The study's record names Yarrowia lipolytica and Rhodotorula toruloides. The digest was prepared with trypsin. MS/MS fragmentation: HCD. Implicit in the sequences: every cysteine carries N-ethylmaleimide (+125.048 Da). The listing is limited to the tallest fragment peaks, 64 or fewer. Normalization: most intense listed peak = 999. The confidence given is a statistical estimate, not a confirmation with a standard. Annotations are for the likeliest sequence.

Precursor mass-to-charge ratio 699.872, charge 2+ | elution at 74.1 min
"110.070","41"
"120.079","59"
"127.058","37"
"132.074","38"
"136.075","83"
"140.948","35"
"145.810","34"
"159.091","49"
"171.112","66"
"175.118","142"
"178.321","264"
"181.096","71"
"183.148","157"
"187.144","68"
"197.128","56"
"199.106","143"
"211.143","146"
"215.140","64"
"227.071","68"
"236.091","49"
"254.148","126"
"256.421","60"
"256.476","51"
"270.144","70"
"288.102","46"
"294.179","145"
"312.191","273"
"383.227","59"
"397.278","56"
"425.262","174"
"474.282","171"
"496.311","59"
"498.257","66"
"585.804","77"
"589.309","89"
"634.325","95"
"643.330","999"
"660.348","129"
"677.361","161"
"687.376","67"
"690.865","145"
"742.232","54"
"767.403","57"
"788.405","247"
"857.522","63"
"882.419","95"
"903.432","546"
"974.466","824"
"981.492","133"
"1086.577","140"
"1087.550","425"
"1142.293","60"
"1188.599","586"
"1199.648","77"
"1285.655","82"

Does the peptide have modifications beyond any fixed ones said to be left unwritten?
No, nothing to report.

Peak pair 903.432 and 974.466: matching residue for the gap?
Observed 71.034, residue mass 71.037, matched to alanine (A).

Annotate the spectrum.
ion	m/z
y11++	643.33
y8	974.47
y10	1188.60
y7	903.43
y9	1087.55
b3	312.19
y6	788.41
y3	474.28
a2	183.15
b2	211.14
b3-H2O	294.18
prec-H2O++	690.87
int PT	199.11
y1	175.12
y5	660.35
y11-H2O++	634.33
y4	589.31
y11	1285.66
y10-H2O++	585.80
int PT-H2O	181.10
int TL-CO	187.14
int PT-CO	171.11
int PTLAD	498.26
int TL	215.14
b5	496.31
int PTLA	383.23
int TL-H2O	197.13
imm W	159.09

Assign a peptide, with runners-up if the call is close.
LPTLADQADWLR (99%)

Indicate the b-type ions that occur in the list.
b2, b3 and b5.

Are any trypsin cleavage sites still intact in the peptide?
No.

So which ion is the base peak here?
m/z: 643.330 | Ion: y11++ | Description: the last 11 residues (PTLADQADWLR), charge 2+